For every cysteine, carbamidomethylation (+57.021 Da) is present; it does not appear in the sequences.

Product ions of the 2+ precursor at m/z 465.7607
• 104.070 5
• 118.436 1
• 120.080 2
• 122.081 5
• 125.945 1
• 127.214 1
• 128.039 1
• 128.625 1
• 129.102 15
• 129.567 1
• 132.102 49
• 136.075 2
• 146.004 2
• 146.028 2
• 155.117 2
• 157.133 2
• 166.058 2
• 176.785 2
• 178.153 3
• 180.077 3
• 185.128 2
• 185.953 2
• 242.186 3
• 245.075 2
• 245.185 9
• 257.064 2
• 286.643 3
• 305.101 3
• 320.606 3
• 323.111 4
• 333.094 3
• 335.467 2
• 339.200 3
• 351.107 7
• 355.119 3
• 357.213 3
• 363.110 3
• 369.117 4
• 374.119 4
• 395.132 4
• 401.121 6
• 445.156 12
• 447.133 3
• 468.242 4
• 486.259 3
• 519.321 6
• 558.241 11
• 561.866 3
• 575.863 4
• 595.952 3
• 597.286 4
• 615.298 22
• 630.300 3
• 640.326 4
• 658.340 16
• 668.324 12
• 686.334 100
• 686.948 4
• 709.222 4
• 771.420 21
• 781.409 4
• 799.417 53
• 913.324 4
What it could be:
- KLDEEALL - 0.99
PTMs: none; Monoisotopic mass: 929.5070 Da; Intensity explained: 69%; Bonds covered: 6 of 7; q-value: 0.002; Neutral mass: 929.507 Da; Order not fixed by the main ion series: K1-L2
Peak annotations:
  132.102 y1
  157.133 int. AL-CO
  185.128 int. AL
  242.186 b2
  245.075 int. DE
  245.185 y2
  339.200 b3-H2O
  357.213 b3
  374.119 int. DEE
  445.156 int. DEEA
  468.242 b4-H2O
  486.259 b4
  597.286 b5-H2O
  615.298 b5
  658.340 a6
  668.324 b6-H2O
  686.334 b6
  771.420 a7
  781.409 b7-H2O
  799.417 b7

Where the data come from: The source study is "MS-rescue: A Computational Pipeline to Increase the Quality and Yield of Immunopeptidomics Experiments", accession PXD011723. The material is from Homo sapiens. Digestion protocol: none (no protease). The data come from Orbitrap Fusion Lumos.